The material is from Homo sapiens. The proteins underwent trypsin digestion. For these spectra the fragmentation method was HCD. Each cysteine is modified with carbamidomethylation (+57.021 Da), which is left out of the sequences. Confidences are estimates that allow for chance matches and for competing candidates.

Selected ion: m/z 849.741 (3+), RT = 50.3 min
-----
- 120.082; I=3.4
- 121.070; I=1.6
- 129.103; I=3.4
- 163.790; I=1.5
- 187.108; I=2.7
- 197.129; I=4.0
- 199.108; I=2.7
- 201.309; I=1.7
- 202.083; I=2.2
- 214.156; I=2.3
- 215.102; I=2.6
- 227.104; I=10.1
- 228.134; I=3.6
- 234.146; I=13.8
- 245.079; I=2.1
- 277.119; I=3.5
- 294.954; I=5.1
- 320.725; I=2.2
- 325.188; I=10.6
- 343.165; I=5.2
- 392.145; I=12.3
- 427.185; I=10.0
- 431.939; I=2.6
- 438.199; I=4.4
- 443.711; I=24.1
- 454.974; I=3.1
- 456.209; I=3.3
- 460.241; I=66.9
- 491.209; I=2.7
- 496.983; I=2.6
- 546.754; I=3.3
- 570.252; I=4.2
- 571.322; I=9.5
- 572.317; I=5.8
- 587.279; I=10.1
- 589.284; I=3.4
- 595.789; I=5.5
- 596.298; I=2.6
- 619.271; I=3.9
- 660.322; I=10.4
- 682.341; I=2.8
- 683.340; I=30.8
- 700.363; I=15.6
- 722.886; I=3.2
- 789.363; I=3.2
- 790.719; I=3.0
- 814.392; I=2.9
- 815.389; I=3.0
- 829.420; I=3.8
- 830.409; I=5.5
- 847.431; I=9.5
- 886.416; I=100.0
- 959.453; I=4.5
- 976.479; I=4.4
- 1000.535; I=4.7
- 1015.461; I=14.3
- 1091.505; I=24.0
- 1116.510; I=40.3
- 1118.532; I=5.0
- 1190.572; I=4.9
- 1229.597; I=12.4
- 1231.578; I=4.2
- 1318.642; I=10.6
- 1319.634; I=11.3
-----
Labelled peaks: [(234.146, "y2 +SK"), (460.241, "y4 +PE"), (589.284, "y5 +E"), (660.322, "y6 +A"), (789.363, "y7 +E"), (886.416, "y8 +P"), (443.711, "y8^2+"), (1015.461, "y9 +E"), (1116.510, "y10 +T"), (1229.597, "y11 +I"), (587.279, "b6"), (700.363, "b7 +L"), (847.431, "b8 +F"), (976.479, "b9 +E"), (1091.505, "b10 +D"), (1190.572, "b11 +V"), (1318.642, "b12 +Q"), (129.103, "y1-18"), (456.209, "b5-17"), (570.252, "b6-17"), (683.340, "b7-17"), (829.420, "b8-18"), (830.409, "b8-17"), (959.453, "b9-17"), (187.108, "int. DV-28"), (199.108, "int. EP-28"), (215.102, "int. DV"), (227.104, "int. EP"), (228.134, "int. LN"), (245.079, "int. ED"), (277.119, "int. FE"), (343.165, "int. DVQ"), (392.145, "int. FED"), (427.185, "int. EPEA"), (120.082, "Imm-F"), (1319.634, "b12 iso1")]
Suggested sequence: QGSSLNLFEDVQITEPEAEPESK
Reliability: near certain
Formula: C109H171N27O43
Theoretical neutral mass: 2546.2024 Da
Cleavages seen: 15 of 22
Measured neutral mass: 2546.201 Da